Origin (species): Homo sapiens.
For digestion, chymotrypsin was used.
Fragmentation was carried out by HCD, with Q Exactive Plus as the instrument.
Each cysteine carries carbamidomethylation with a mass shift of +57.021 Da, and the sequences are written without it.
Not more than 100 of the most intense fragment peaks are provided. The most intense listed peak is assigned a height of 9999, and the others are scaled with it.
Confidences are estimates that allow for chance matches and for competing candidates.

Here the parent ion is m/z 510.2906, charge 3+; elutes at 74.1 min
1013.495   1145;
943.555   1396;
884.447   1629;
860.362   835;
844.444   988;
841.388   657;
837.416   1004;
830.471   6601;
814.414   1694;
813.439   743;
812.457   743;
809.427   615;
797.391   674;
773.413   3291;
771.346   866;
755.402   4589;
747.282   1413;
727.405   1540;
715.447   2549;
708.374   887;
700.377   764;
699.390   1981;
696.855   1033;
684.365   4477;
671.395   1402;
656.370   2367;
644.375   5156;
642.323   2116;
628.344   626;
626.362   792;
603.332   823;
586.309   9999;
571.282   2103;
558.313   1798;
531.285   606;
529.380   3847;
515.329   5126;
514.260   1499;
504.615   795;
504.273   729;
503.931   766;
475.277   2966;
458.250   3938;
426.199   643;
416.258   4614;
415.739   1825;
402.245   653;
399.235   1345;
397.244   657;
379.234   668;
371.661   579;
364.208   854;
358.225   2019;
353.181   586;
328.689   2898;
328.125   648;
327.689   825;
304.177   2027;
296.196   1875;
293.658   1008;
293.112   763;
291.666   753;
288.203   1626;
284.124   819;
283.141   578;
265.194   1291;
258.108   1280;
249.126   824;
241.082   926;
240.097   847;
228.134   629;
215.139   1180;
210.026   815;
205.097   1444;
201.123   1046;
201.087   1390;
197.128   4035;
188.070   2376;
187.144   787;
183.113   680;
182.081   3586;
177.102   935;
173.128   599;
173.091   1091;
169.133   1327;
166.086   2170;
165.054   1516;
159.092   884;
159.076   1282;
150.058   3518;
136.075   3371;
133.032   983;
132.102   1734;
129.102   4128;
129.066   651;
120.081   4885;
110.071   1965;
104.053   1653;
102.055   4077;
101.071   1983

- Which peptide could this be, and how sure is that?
  RFPGQLN(deam)ADLRKL - firm, 99%

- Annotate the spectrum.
  101.071 is imm Q; 120.081 is imm F; 132.102 is y(1); 265.194 is y(4)++; 283.141 is int PGQ; 293.658 is b(5)++; 304.177 is b(2); 358.225 is y(6)++; 415.739 is y(7)++; 458.250 is b(4); 504.615 is precursor-NH3+++; 529.380 is y(4); 558.313 is a(5); 586.309 is b(5); 671.395 is a(6); 699.390 is b(6); 715.447 is y(6); 797.391 is b(7)-NH3; 812.457 is y(7)-H2O; 813.439 is y(7)-NH3; 814.414 is b(7); 830.471 is y(7); 943.555 is y(8)

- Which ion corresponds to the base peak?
  The ion b(5) accounts for m/z 586.309: the first 5 residues (RFPGQ), charge 1+.

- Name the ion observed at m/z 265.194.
  The ion at m/z 265.194 is y(4)++, corresponding to the last 4 residues (LRKL), charge 2+.

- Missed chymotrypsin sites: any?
  Uncut after L6 and L10; total 2.